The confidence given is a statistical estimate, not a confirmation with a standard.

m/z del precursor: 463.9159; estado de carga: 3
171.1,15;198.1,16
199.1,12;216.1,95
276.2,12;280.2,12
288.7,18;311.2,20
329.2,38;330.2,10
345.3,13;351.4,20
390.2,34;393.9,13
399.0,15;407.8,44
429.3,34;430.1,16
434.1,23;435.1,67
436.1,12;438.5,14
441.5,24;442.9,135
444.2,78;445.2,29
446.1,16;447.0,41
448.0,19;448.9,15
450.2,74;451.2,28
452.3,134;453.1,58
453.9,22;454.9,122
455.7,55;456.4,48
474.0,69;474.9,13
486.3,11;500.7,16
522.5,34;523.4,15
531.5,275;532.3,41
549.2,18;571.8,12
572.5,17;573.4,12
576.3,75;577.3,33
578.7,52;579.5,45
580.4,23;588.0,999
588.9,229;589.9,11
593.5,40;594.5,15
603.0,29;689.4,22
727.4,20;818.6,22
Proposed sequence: SKLDKEIWNTR (90%)
Chemical formula: C61H100N18O19
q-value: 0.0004
Residues whose order the peaks leave open: S1-K2, K5-E6, N9-R11
Peaks accounted for:
171.1,15 ?;198.1,16 ?
199.1,12 ?;216.1,95 b2
276.2,12 ?;280.2,12 ?
288.7,18 ?;311.2,20 b3-H2O
329.2,38 b3;330.2,10 ?
345.3,13 ?;351.4,20 ?
390.2,34 y3;393.9,13 ?
399.0,15 ?;407.8,44 b7^2
429.3,34 ?;430.1,16 ?
434.1,23 ?;435.1,67 ?
436.1,12 ?;438.5,14 ?
441.5,24 ?;442.9,135 ?
444.2,78 b4;445.2,29 b4 13C
446.1,16 ?;447.0,41 ?
448.0,19 ?;448.9,15 ?
450.2,74 ?;451.2,28 ?
452.3,134 ?;453.1,58 ?
453.9,22 ?;454.9,122 ?
455.7,55 ?;456.4,48 ?
474.0,69 ?;474.9,13 ?
486.3,11 ?;500.7,16 ?
522.5,34 ?;523.4,15 ?
531.5,275 y8^2;532.3,41 ?
549.2,18 ?;571.8,12 ?
572.5,17 ?;573.4,12 ?
576.3,75 y4;577.3,33 y4 13C
578.7,52 ?;579.5,45 ?
580.4,23 ?;588.0,999 y9^2
588.9,229 ?;589.9,11 ?
593.5,40 ?;594.5,15 ?
603.0,29 ?;689.4,22 y5
727.4,20 ?;818.6,22 ?

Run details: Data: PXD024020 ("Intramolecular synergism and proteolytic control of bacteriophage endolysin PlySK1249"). Species listed for the study: Streptococcus agalactiae FSL S3-026 and Streptococcus dysgalactiae subsp. equisimilis SK1249. Peptides were produced with trypsin as the protease. Fragment tolerance: 0.5 m/z.